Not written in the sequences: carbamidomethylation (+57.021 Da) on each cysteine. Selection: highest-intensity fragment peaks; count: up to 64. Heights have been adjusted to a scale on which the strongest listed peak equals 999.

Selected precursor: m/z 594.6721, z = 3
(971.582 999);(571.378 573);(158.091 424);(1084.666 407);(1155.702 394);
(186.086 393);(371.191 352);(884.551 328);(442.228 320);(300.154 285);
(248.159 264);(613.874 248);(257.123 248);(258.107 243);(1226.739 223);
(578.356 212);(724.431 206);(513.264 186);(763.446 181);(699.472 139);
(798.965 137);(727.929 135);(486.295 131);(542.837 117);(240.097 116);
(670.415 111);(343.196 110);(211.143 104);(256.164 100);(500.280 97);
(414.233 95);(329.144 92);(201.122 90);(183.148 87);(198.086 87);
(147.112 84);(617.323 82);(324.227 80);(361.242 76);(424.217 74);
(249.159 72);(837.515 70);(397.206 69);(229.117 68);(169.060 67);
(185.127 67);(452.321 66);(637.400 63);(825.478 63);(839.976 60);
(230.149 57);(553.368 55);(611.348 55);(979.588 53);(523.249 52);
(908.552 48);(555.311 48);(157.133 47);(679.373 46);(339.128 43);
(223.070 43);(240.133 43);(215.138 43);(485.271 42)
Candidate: NAAADLAAISGQKPLITK
Est. probability: 99%
Next best: -
Modifications: none | Molecular formula: C78H136N22O25 | Theoretical neutral mass: 1781.0047 Da | Mass error: -5.7 ppm | Share of listed intensity explained: 80% | Cleavages seen: 14 of 17 | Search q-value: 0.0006 | Neutral mass: 1780.994 Da | Peptide ends: one end was not made by the enzyme | Order not fixed by the main ion series: N1-A2, G11-Q12, P14-L15
Assignments:
* 147.112 = y1
* 157.133 = internal-LA-CO
* 158.091 = a2
* 169.060 = b2-NH3
* 183.148 = internal-PL-CO
* 185.127 = internal-LA
* 186.086 = b2
* 201.122 = internal-IS
* 211.143 = internal-PL
* 215.138 = internal-IT
* 229.117 = internal-DL
* 230.149 = y2-H2O
* 240.097 = b3-NH3
* 248.159 = y2
* 256.164 = internal-LAA
* 257.123 = b3
* 258.107 = internal-AAD
* 300.154 = internal-ADL
* 324.227 = internal-PLI
* 329.144 = internal-AAAD
* 343.196 = internal-AAIS
* 361.242 = y3
* 371.191 = internal-AADL
* 452.321 = internal-KPLI
* 486.295 = y9²⁺
* 542.837 = y10²⁺
* 553.368 = y5-H2O
* 571.378 = y5
* 578.356 = y11²⁺
* 613.874 = y12²⁺
* 670.415 = y13²⁺
* 699.472 = y6
* 727.929 = y14²⁺
* 763.446 = y15²⁺
* 798.965 = y16²⁺
* 825.478 = y17-H2O²⁺
* 884.551 = y8
* 971.582 = y9
* 1084.666 = y10
* 1155.702 = y11
* 1226.739 = y12

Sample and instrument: The proteins were cleaved with trypsin. Note that the data were acquired on Orbitrap Fusion Lumos with HCD fragmentation.